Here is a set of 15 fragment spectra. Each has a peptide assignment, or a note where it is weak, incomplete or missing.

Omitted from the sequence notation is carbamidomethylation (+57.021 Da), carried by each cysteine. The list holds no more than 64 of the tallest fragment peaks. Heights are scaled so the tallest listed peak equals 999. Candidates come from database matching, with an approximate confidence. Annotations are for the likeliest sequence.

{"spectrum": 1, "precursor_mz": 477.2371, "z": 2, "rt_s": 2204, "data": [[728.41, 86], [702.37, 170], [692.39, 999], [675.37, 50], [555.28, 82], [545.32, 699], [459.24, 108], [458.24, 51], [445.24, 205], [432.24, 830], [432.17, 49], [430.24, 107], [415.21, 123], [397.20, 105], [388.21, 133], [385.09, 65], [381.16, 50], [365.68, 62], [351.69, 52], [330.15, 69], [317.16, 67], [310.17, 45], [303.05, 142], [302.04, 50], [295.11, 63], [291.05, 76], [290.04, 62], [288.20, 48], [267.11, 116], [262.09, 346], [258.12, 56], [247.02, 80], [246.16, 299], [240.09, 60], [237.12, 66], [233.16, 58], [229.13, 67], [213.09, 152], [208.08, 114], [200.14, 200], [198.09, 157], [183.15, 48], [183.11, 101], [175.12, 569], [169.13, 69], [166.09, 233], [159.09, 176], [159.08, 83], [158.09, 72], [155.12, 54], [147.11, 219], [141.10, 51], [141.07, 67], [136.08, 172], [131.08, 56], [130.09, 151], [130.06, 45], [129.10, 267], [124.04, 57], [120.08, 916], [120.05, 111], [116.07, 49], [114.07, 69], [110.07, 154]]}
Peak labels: 175.12 [y1 +R] | 246.16 [y2 +A] | 432.24 [y3 +W] | 545.32 [y4 +L] | 692.39 [y5 +F] | 262.09 [b3 +GGM(ox)] | 158.09 [y1-17] | 229.13 [y2-17] | 415.21 [y3-17] | 675.37 [y5-17] | 198.09 [b3-64] | 458.24 [b5-64] | 445.24 [parent-64^2+] | 258.12 [int(WA)] | 120.08 [immonium F] | 159.09 [immonium W]
Suggested sequence: GGM(ox)FLWAR
Certainty: probable
Error: +0.8 ppm

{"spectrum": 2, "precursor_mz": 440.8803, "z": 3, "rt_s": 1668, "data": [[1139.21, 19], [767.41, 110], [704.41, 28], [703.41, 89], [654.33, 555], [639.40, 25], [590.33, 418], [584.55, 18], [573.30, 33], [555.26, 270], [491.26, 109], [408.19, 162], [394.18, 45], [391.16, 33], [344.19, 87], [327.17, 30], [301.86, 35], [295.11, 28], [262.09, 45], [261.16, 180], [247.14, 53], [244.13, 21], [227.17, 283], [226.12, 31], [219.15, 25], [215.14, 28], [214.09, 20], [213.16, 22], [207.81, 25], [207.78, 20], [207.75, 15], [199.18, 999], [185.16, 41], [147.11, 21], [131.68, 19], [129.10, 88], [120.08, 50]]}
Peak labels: -
Suggested sequence: unassigned

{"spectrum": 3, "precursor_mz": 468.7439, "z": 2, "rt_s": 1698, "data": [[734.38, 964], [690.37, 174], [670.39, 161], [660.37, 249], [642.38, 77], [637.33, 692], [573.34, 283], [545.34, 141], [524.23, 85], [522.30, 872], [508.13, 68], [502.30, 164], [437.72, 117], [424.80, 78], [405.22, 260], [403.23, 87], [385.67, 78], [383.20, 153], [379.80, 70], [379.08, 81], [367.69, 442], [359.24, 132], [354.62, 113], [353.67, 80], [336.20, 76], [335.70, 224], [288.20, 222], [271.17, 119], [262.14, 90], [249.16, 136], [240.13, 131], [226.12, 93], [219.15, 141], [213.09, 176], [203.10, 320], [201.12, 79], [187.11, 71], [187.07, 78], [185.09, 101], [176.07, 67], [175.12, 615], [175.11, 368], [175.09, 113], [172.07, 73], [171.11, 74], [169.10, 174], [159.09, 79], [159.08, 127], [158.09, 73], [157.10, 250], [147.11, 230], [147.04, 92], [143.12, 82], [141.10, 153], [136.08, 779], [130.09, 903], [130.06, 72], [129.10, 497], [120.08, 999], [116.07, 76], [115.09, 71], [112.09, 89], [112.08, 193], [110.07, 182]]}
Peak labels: 175.12 [y1 +R] | 288.20 [y2 +L] | 522.30 [y4 +SF] | 637.33 [y5 +D] | 734.38 [y6 +P] | 367.69 [y6^2+] | 203.10 [b2 +TT] | 158.09 [y1-17] | 271.17 [y2-17] | 185.09 [b2-18] | 175.11 [a2] | 213.09 [int(PD)] | 112.09 [immonium R-17] | 120.08 [immonium F]
Suggested sequence: TTPDSFLR
Certainty: likely

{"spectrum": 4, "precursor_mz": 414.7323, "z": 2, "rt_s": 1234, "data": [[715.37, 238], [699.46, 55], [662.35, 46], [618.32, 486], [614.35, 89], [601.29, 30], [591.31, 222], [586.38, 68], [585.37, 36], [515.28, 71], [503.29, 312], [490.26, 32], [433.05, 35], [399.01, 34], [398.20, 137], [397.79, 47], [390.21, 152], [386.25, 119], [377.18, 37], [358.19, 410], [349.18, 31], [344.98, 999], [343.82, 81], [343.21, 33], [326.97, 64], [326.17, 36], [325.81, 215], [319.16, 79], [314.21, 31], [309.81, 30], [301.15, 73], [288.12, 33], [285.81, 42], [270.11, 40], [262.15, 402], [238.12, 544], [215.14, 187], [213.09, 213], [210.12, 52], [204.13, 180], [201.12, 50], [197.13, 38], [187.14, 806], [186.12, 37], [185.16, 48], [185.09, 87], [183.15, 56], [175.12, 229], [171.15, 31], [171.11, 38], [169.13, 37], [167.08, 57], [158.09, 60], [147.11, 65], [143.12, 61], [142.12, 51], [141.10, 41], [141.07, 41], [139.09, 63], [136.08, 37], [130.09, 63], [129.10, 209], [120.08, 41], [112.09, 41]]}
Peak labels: 175.12 [y1 +R] | 390.21 [y3 +SQ] | 503.29 [y4 +I] | 618.32 [y5 +D] | 715.37 [y6 +P] | 358.19 [y6^2+] | 326.17 [b3 +LPD] | 158.09 [y1-17] | 601.29 [y5-17] | 301.15 [y5-17^2+] | 349.18 [y6-18^2+] | 183.15 [a2] | 112.09 [immonium R-17]
Suggested sequence: LPDISQR
Certainty: probable
Error: -0.1 ppm

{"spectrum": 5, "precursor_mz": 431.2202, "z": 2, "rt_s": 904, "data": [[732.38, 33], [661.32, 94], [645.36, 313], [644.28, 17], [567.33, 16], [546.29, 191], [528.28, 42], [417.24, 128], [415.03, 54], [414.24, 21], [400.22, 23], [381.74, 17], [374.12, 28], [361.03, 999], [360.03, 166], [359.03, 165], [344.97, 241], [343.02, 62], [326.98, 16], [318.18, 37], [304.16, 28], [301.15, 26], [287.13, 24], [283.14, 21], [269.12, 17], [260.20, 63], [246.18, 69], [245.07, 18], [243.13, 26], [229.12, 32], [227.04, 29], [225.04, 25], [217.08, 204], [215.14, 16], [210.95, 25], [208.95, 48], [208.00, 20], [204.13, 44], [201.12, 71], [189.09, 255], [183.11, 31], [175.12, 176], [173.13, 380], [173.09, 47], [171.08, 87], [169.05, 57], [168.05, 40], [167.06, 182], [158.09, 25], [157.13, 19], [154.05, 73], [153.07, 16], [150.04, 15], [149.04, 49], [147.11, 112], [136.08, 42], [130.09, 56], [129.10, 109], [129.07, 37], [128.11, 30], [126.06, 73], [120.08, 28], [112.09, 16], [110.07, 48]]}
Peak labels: 175.12 [y1 +R] | 304.16 [y2 +E] | 417.24 [y3 +L] | 546.29 [y4 +E] | 645.36 [y5 +V] | 217.08 [b2 +SE] | 158.09 [y1-17] | 287.13 [y2-17] | 400.22 [y3-17] | 528.28 [y4-18] | 189.09 [a2] | 112.09 [immonium R-17]
Suggested sequence: SEVELER
Certainty: probable
Error: +2.2 ppm

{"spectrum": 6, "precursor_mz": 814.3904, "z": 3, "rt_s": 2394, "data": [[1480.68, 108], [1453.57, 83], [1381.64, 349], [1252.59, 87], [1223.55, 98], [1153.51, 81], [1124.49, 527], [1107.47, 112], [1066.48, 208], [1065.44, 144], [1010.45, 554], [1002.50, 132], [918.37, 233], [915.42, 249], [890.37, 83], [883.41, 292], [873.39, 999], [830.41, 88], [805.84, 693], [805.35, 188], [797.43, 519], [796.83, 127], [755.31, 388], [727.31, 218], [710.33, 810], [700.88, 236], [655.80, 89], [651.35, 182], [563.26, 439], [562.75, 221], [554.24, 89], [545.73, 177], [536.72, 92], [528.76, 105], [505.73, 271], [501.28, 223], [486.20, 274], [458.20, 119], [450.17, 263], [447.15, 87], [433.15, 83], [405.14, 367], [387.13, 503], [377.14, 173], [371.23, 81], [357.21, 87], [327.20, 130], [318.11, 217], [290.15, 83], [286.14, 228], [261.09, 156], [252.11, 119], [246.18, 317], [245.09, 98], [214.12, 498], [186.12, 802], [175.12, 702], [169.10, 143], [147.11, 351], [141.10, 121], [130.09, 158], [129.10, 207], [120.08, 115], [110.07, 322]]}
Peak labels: 147.11 [y1 +K] | 501.28 [y4 +PAW] | 915.42 [y16^2+] | 214.12 [b2 +NV] | 327.20 [b3 +I] | 129.10 [y1-18] | 130.09 [y1-17] | 186.12 [a2] | 286.14 [int(IGD)] | 447.15 [int(PM(ox)SD)] | 110.07 [immonium H]
Suggested sequence: NVIGDIPM(ox)SDGQTLAQM(ox)HPAWK
Certainty: possible

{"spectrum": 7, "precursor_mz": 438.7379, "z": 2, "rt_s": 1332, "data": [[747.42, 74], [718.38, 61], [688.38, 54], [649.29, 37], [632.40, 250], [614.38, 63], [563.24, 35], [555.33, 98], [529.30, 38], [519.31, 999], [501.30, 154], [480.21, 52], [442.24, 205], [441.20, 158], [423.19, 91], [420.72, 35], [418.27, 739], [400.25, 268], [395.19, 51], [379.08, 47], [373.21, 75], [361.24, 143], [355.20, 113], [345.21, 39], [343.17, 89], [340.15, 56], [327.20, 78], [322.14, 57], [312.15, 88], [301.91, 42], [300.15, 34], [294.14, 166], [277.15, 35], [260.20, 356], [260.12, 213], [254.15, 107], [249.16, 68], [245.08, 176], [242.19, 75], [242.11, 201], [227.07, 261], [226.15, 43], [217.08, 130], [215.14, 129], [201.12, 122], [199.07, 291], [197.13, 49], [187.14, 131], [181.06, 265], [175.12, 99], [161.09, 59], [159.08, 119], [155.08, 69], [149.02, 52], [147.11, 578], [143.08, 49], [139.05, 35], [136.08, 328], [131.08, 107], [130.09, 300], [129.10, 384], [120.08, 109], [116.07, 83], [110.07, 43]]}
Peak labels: 147.11 [y1 +K] | 260.20 [y2 +L] | 361.24 [y3 +T] | 519.31 [y5 +AS] | 632.40 [y6 +L] | 245.08 [b2 +DE] | 129.10 [y1-18] | 130.09 [y1-17] | 242.19 [y2-18] | 501.30 [y5-18] | 614.38 [y6-18] | 227.07 [b2-18] | 340.15 [b3-18] | 217.08 [a2] | 242.11 [int(AST-18)] | 260.12 [int(AST)] | 373.21 [int(LAST)]
Suggested sequence: DELASTLK
Certainty: likely

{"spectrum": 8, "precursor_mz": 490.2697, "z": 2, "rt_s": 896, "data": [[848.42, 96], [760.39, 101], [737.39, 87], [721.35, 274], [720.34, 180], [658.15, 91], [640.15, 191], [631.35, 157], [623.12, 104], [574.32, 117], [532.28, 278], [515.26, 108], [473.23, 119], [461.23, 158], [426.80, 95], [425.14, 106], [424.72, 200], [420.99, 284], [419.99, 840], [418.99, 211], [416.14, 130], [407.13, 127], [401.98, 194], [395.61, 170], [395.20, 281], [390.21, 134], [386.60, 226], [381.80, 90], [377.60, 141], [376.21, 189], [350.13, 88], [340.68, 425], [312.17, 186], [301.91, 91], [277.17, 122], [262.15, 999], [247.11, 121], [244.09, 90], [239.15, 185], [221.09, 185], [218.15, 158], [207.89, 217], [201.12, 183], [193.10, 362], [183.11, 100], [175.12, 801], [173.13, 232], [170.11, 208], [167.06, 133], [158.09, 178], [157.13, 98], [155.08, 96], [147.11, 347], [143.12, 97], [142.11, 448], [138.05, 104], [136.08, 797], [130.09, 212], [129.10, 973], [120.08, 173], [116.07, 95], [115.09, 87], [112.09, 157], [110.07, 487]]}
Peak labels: -
Suggested sequence: unassigned

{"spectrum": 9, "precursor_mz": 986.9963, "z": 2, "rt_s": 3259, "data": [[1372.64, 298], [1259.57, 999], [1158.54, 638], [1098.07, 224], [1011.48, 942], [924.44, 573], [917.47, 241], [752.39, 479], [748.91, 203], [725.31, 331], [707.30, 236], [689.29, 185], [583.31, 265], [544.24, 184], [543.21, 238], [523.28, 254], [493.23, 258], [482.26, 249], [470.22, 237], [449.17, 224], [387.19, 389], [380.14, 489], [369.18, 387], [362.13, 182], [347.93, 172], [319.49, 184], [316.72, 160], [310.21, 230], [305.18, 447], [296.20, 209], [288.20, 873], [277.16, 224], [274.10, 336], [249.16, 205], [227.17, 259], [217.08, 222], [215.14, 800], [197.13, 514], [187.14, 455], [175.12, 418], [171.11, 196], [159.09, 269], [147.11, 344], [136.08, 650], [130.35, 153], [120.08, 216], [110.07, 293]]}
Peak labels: 147.11 [y1 +K] | 305.18 [y3 +SA] | 523.28 [y5 +AF] | 752.39 [y7 +TQ] | 924.44 [y9 +GD] | 1011.48 [y10 +S] | 1158.54 [y11 +F] | 1259.57 [y12 +T] | 215.14 [b2 +IT] | 197.13 [b2-18] | 310.21 [b3-18] | 482.26 [b5-18] | 187.14 [a2] | 171.11 [int(LG)] | 217.08 [int(DT)] | 274.10 [int(GDT)] | 387.19 [int(TLGD)] | 120.08 [immonium F]
Suggested sequence: ITLGDTLTFSGDTQAFSAK
Certainty: confident
Error: -0.5 ppm

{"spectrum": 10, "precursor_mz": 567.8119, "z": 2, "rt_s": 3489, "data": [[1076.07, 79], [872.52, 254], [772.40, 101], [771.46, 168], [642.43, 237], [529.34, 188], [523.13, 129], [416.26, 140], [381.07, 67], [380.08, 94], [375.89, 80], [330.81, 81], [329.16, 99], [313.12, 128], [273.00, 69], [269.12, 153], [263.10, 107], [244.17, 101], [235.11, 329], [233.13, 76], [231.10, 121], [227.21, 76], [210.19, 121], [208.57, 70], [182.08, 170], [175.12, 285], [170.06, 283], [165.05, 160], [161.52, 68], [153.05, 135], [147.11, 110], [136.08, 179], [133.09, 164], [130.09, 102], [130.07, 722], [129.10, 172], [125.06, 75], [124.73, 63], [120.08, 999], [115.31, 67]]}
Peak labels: 175.12 [y1 +R] | 416.26 [y4 +AAV] | 529.34 [y5 +I] | 642.43 [y6 +I] | 771.46 [y7 +E] | 872.52 [y8 +T] | 263.10 [b2 +DF] | 772.40 [b7-18] | 235.11 [a2] | 231.10 [int(TE)] | 120.08 [immonium F]
Suggested sequence: DFTEIIAAVR
Certainty: probable
Error: +1.0 ppm

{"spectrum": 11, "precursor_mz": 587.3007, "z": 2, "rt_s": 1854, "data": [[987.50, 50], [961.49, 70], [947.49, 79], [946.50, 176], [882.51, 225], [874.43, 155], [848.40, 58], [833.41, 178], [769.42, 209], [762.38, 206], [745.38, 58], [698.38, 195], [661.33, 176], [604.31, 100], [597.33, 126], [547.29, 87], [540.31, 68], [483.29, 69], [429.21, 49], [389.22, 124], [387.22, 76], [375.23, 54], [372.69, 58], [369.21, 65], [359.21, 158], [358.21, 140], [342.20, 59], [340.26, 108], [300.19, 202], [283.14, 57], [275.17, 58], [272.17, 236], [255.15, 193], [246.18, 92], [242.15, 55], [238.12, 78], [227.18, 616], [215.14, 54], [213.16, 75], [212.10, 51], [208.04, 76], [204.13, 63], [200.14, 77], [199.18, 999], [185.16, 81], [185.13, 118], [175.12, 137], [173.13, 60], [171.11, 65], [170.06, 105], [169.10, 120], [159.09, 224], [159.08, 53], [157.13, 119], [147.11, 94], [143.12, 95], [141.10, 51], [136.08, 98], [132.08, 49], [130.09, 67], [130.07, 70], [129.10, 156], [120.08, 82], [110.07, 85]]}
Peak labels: -
Suggested sequence: unassigned

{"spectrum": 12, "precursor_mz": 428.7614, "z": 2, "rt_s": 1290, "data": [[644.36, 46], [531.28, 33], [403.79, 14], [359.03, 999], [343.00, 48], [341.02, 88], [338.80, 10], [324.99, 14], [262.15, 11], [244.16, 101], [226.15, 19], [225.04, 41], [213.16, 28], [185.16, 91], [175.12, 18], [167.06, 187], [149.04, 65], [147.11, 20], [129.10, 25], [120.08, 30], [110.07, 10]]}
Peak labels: 147.11 [y1 +K] | 244.16 [y2 +P] | 531.28 [y5 +TGE] | 644.36 [y6 +I] | 213.16 [b2 +LV] | 129.10 [y1-18] | 226.15 [y2-18] | 185.16 [a2]
Suggested sequence: LVITGEPK
Certainty: probable
Error: +2.0 ppm

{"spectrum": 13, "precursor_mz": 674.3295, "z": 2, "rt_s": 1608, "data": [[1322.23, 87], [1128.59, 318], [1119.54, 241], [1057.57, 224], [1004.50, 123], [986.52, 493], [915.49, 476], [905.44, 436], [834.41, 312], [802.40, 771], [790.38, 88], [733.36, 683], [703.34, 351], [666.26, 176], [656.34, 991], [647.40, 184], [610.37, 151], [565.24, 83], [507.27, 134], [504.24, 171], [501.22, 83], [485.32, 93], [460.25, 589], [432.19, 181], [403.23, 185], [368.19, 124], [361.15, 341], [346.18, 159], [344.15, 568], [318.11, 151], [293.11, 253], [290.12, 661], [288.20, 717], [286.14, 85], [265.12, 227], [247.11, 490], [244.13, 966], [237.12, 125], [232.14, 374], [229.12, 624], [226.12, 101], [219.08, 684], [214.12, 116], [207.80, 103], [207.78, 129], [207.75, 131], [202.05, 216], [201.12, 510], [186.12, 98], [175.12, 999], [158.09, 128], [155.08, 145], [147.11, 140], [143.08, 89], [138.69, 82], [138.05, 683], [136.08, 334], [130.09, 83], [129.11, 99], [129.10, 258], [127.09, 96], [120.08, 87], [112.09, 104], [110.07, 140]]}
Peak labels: 175.12 [y1 +R] | 507.27 [y4 +GFQ] | 733.36 [y6 +PE] | 834.41 [y7 +T] | 905.44 [y8 +A] | 1004.50 [y9 +V] | 1119.54 [y10 +D] | 229.12 [b2 +VE] | 344.15 [b3 +D] | 158.09 [y1-17] | 201.12 [a2] | 286.14 [int(DVA)] | 112.09 [immonium R-17] | 120.08 [immonium F] | 129.11 [immonium R]
Suggested sequence: VEDVATPEGFQR
Certainty: confident
Error: -1.6 ppm

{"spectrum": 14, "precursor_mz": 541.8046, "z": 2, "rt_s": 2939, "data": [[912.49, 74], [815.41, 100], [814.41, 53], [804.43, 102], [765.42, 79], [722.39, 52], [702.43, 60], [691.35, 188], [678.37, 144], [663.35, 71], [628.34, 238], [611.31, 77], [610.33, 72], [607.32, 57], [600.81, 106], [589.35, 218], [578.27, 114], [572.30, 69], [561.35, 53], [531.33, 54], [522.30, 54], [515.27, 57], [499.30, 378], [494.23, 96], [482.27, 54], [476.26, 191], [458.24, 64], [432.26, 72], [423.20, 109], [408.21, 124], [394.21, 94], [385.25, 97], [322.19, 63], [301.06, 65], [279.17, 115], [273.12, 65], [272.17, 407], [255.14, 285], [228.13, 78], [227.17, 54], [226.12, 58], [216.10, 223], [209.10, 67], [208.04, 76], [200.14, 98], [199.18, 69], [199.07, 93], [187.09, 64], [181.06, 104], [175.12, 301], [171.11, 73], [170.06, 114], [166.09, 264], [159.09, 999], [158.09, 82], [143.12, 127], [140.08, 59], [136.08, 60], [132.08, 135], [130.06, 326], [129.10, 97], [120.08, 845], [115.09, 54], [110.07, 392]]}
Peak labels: 175.12 [y1 +R] | 432.26 [y4 +GIS] | 531.33 [y5 +V] | 765.42 [y7 +SF] | 912.49 [y8 +F] | 171.11 [b2 +AV] | 158.09 [y1-17] | 143.12 [a2] | 120.08 [immonium F]
Suggested sequence: AVFSFVGISR
Certainty: likely

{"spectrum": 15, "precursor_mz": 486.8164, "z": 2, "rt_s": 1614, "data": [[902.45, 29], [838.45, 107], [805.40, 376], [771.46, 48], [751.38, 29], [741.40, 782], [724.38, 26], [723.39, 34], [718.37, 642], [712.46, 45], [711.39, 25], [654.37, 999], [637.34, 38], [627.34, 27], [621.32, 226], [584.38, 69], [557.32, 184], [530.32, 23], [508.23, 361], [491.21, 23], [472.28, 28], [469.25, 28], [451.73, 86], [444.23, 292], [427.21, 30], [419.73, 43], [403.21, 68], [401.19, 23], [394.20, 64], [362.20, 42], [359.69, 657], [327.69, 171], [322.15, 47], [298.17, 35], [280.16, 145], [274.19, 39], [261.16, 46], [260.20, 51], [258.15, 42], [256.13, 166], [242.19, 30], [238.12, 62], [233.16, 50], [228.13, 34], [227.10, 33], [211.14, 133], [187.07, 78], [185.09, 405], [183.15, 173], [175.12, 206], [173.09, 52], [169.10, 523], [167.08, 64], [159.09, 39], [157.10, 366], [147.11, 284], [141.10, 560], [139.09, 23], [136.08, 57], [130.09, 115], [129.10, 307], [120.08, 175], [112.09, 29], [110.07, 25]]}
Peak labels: 147.11 [y1 +K] | 584.38 [y5] | 261.16 [b2 +FL] | 712.46 [b6] | 129.10 [y1-18] | 130.09 [y1-17] | 233.16 [a2] | 120.08 [immonium F]
Suggested sequence: FLKPLLNK
Certainty: possible

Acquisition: The peptides come from proteins digested with trypsin. The mass spectrometer used was Q Exactive, with HCD as the fragmentation method.